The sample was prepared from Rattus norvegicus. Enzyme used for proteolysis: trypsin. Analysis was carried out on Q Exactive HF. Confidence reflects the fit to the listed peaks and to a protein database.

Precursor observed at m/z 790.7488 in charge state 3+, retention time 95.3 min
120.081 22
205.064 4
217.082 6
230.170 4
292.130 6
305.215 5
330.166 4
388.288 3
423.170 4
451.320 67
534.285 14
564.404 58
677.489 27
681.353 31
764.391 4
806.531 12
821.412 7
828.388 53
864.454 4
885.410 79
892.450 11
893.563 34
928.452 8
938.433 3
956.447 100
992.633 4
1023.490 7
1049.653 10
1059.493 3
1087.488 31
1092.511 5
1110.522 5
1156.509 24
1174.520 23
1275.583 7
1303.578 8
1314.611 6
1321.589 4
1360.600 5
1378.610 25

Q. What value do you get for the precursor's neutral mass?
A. That works out to 2369.225 Da: (m/z − 1.00728) × 3.

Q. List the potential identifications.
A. (+304.21)-NDFM(+15.99)GAMSFGVSELLK(+304.21)
Conf.: high

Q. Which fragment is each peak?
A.
| m/z | ion |
|---|---|
| 451.32 | y1 +K(+304.21) |
| 564.40 | y2 +L |
| 677.49 | y3 +L |
| 806.53 | y4 +E |
| 893.56 | y5 +S |
| 992.63 | y6 +V |
| 1049.65 | y7 +G |
| 534.29 | b2 +(+304.21)-ND |
| 681.35 | b3 +F |
| 828.39 | b4 +M(+15.99) |
| 885.41 | b5 +G |
| 956.45 | b6 +A |
| 1087.49 | b7 +M |
| 1174.52 | b8 +S |
| 1321.59 | b9 +F |
| 1378.61 | b10 +G |
| 764.39 | b4-64 |
| 821.41 | b5-64 |
| 892.45 | b6-64 |
| 938.43 | b6-18 |
| 1023.49 | b7-64 |
| 1110.52 | b8-64 |
| 1156.51 | b8-18 |
| 1303.58 | b9-18 |
| 1314.61 | b10-64 |
| 1360.60 | b10-18 |
| 928.45 | a6 |
| 1059.49 | a7 |
| 205.06 | internal-M(+15.99)G |
| 217.08 | internal-SE |
| 292.13 | internal-SFG |
| 330.17 | internal-SEL |
| 423.17 | internal-FM(+15.99)GA |
| 120.08 | immonium F |
| 305.22 | intact tag |

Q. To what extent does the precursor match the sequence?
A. Calculated m/z: 790.7492; error: -0.4 ppm.